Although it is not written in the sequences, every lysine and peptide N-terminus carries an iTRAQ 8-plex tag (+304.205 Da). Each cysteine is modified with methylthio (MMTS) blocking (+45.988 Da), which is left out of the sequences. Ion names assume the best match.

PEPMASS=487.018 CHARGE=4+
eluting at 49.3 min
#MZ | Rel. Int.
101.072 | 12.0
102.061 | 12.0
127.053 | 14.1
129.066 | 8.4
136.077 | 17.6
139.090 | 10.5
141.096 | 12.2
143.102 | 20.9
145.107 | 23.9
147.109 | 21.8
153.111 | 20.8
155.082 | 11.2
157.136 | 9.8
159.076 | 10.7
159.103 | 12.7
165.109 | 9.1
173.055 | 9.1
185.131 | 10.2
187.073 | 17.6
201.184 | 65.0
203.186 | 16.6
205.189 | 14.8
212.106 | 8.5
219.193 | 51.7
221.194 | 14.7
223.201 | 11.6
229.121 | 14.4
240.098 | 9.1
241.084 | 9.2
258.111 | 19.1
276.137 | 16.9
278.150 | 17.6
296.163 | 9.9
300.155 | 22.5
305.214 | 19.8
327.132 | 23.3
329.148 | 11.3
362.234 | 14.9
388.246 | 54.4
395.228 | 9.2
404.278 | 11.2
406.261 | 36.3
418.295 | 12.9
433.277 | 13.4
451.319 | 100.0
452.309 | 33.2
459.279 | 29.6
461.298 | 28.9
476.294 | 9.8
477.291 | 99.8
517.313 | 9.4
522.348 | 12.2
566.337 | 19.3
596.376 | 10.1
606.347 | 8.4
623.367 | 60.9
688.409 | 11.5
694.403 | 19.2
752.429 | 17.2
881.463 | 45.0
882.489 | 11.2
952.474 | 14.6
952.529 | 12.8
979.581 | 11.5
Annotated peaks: 451.319 (y1 +K); 566.337 (y2 +D); 623.367 (y3 +G); 694.403 (y4 +A); 406.261 (b1 +T); 477.291 (b2 +A); 752.429 (b4 +FQ); 881.463 (b5 +E); 459.279 (b2-18); 606.347 (b3-18); 596.376 (a3); 258.111 (internal-DAA); 300.155 (internal-ALD); 329.148 (internal-QEA); 101.072 (Q immonium); 305.214 (cleaved tag)
Sequence: TAFQEALDAAGDK
Reliability: 99%
PTMs: only the fixed ones
Chemical formula: C71[13C]14H137N21[15N]2O28
Calculated mass: 1944.0414 Da
Bond coverage: 8 of 12
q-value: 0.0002
Protein: Thioredoxin (TXN, P10599)
Organism: Homo sapiens
Measured neutral mass: 1944.043 Da
Order not fixed by the main ion series: F3-Q4, A6-A9

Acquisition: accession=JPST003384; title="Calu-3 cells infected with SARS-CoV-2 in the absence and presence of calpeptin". Source species: Homo sapiens. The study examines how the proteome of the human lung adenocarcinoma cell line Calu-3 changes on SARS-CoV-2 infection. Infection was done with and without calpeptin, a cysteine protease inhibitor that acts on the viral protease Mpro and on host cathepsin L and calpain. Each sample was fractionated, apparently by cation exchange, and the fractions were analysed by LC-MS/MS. Sample conditions: strain: Calu-3; material: cells. Peptides were generated by digestion with trypsin. Recorded on TripleTOF 5600.